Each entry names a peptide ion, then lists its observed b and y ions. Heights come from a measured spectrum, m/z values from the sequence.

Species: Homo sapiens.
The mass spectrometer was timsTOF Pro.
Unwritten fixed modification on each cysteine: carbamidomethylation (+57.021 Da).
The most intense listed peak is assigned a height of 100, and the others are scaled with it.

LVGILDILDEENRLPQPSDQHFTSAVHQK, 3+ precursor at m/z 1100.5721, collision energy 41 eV
496.349 91 b5
669.368 46 y6
724.460 65 b7
770.416 100 y7
805.390 23 y14++
917.484 65 y8
1059.557 59 b19++
1110.051 79 y19++
1232.086 38 y21++
1288.628 80 y22++
1324.699 61 b12

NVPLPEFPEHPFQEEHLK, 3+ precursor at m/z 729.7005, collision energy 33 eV
260.197 28 y2
397.256 38 y3
424.255 30 b4
514.264 65 y8++
582.793 67 y9++
655.341 65 y5
695.841 56 y11++
769.375 73 y12++
783.400 47 y6
831.402 100 b14++
833.897 42 y13++
882.423 86 y14++
930.468 17 y7
938.965 26 y15++
964.452 25 b16++
987.491 54 y16++
1027.521 44 y8
1160.573 22 b10
1164.580 4 y9
1390.675 21 y11
1666.786 62 y13

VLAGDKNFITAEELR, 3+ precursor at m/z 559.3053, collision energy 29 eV
288.203 26 y2
359.690 15 y6++
416.232 15 y7++
417.246 11 y3
546.288 23 y4
584.340 14 b6
610.835 18 y10++
617.325 37 y5
630.335 11 b12++
668.349 15 y11++
696.859 16 y12++
698.383 15 b7
718.373 100 y6
732.378 49 y13++
788.920 27 y14++
831.457 12 y7
845.452 30 b8
958.536 12 b9
978.525 32 y8
1092.568 12 y9
1220.663 2 y10

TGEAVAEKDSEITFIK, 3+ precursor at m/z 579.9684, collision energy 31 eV
508.313 72 y4
529.262 65 b6
621.397 100 y5
640.840 94 y11++
666.320 52 b13++
690.374 87 y12++
725.893 78 y13++
790.414 51 y14++
818.925 73 y15++
837.472 36 y7
952.499 56 y8
1080.594 42 y9
1117.501 43 b11
1209.636 73 y10

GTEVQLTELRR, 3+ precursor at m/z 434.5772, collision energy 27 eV
337.701 65 y5++
444.304 61 y3
458.272 93 y7++
507.806 76 y8++
572.328 73 y9++
573.347 56 y4
674.394 100 y5
729.378 60 b7
915.537 28 y7

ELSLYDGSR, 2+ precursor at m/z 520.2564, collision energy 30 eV
319.172 23 y3
330.166 31 b3
434.199 41 y4
597.263 100 y5
710.347 33 y6
797.379 84 y7